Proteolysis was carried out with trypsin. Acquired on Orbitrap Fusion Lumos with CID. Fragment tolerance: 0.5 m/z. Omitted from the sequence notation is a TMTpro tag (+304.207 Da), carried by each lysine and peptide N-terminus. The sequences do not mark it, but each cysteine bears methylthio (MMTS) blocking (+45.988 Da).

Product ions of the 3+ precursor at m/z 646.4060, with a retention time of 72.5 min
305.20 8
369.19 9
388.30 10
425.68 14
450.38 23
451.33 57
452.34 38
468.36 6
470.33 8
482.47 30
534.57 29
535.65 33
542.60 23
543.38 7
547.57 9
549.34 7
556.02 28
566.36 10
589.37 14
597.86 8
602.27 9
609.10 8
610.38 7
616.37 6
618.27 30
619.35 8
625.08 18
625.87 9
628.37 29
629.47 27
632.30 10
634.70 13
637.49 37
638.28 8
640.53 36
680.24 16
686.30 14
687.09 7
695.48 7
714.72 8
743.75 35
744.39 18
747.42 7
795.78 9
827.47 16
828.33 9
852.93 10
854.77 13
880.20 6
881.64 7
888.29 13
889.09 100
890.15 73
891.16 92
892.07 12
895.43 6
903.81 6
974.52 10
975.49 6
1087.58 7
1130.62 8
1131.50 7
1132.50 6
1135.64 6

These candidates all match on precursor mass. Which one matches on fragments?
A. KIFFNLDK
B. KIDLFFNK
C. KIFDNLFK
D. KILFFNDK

Result: D, KILFFNDK.

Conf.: very strong
Annotation: 369.19 = b1^2+, 451.33 = y1, 482.47 = b3^2+, 549.34 = y2-17, 556.02 = b4^2+, 566.36 = y2, 640.53 = p-18^3+, 680.24 = y3, 686.30 = b6^2+, 743.75 = b7^2+, 827.47 = y4, 828.33 = y4 iso1, 974.52 = y5, 975.49 = y5 iso1, 1087.58 = y6